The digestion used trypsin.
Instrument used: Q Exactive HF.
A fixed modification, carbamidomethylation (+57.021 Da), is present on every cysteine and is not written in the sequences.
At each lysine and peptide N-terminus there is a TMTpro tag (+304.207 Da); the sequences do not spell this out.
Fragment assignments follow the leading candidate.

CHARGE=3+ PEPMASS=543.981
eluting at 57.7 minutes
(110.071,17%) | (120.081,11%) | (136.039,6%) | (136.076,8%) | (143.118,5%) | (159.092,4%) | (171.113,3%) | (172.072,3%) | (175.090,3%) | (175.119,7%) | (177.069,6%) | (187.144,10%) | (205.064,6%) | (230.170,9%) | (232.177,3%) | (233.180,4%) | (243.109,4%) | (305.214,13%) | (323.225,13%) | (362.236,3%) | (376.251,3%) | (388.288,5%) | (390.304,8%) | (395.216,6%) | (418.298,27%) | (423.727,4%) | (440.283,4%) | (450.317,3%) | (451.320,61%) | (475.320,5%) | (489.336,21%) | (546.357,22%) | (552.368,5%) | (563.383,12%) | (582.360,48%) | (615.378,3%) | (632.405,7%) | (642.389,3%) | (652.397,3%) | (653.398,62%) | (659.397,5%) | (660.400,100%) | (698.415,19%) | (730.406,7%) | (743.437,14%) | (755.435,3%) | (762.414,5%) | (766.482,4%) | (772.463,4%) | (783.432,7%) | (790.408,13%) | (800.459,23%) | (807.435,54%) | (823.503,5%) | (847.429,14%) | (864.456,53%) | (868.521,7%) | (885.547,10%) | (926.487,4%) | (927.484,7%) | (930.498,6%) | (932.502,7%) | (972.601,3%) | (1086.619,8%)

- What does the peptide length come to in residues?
  10 residues in total.

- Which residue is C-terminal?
  That is lysine (K).

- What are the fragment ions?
  143.118 (int GL-CO), 171.113 (int GL), 172.072 (int GN), 177.069 (int M(+15.99)G-CO), 205.064 (int M(+15.99)G), 243.109 (int AGN), 305.214 (whole tag), 390.304 (a1), 418.298 (b1), 451.320 (y1), 489.336 (b2), 546.357 (b3), 582.360 (y2), 632.405 (a4), 642.389 (b4-H2O), 653.398 (y3), 660.400 (b4), 743.437 (b5-CH4SO), 766.482 (y4), 790.408 (b5-NH3), 800.459 (b6-CH4SO), 807.435 (b5), 823.503 (y5), 847.429 (b6-NH3), 864.456 (b6)

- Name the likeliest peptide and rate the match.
  IAGNM(+15.99)GLAMK
Posterior probability: 0.99

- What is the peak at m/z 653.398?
  What appears at m/z 653.398 is y3, namely the last 3 residues (AMK), charge 1+.